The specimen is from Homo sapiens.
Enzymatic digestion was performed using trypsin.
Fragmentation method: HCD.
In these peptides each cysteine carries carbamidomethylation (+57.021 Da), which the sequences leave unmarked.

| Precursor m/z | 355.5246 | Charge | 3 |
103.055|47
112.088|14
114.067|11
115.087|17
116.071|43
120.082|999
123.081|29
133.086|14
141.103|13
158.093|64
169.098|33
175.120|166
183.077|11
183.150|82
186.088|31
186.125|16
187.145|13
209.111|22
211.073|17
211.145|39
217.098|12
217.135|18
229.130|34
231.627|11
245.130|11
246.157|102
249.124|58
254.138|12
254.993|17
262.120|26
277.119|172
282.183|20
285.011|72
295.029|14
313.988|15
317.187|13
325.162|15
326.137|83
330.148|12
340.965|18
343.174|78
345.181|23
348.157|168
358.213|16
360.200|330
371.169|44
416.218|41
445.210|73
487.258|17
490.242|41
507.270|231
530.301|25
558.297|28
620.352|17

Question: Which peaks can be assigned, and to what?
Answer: y(1) (175.120) | y(2) (246.157) | y(3) (360.200) | y(4) (507.270) | y(4)++ (254.138) | y(5) (620.352) | b(2) (277.119) | b(3) (348.157) | b(4) (445.210) | b(5) (558.297) | y(1)-NH3 (158.093) | y(2)-NH3 (229.130) | y(3)-NH3 (343.174) | y(4)-NH3 (490.242) | b(3)-H2O (330.148) | a(2) (249.124) | a(5) (530.301) | int(AP-CO) (141.103) | int(AP) (169.098) | int(PL-CO) (183.150) | int(NA) (186.088) | int(PL) (211.145) | int(FN) (262.120) | int(APL) (282.183) | int(PLF) (358.213) | imm R-NH3 (112.088) | imm F (120.082)

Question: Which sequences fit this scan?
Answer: FEAPLFNAR (prob. 0.99)